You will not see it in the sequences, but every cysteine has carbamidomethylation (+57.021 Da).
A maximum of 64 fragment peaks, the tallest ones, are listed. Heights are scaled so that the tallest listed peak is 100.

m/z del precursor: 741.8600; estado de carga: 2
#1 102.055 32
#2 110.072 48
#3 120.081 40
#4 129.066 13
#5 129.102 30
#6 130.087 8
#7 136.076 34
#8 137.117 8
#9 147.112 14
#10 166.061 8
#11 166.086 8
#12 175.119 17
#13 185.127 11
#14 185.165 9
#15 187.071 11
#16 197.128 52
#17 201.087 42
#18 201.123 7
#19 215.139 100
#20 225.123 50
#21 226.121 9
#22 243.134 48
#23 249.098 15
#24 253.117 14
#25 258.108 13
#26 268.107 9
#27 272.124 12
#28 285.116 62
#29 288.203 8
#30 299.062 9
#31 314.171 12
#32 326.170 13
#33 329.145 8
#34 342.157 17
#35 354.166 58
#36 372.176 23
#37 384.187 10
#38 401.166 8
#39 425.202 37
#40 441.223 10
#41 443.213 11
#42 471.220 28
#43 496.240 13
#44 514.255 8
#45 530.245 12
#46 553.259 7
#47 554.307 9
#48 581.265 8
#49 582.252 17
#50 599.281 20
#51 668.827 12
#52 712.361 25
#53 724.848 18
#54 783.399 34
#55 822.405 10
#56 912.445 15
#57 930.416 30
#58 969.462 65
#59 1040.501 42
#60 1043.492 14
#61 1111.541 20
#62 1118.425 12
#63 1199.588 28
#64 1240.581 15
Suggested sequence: EIEAAGEALQSVHE
Match probability: 99%
Runners-up: nothing close
Modified residues: none
Chemical formula: C62H99N17O25
Matched intensity: 66%
Labelled peaks: {"102.055": "a1", "110.072": "imm(H)", "129.066": "int. AG", "185.127": "int. AL", "187.071": "int. GE", "201.087": "int. EA", "215.139": "a2", "225.123": "b2-H2O", "243.134": "b2", "258.108": "int. AGE", "272.124": "int. EAA", "285.116": "y2", "314.171": "int. IEA", "329.145": "int. EAAG", "354.166": "b3-H2O", "372.176": "b3", "384.187": "y3", "425.202": "b4-H2O", "443.213": "b4", "471.220": "y4", "496.240": "b5-H2O", "514.255": "b5", "553.259": "b6-H2O", "581.265": "y5-H2O", "582.252": "y5-NH3", "599.281": "y5", "668.827": "y13-NH3^2", "712.361": "y6", "783.399": "y7", "912.445": "y8", "969.462": "y9", "1040.501": "y10", "1111.541": "y11", "1240.581": "y12"}

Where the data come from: Sample organism: Homo sapiens. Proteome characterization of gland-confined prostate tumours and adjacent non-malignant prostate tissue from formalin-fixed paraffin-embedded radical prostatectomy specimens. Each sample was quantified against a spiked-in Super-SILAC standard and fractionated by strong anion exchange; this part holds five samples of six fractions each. Fragmentation technique: HCD.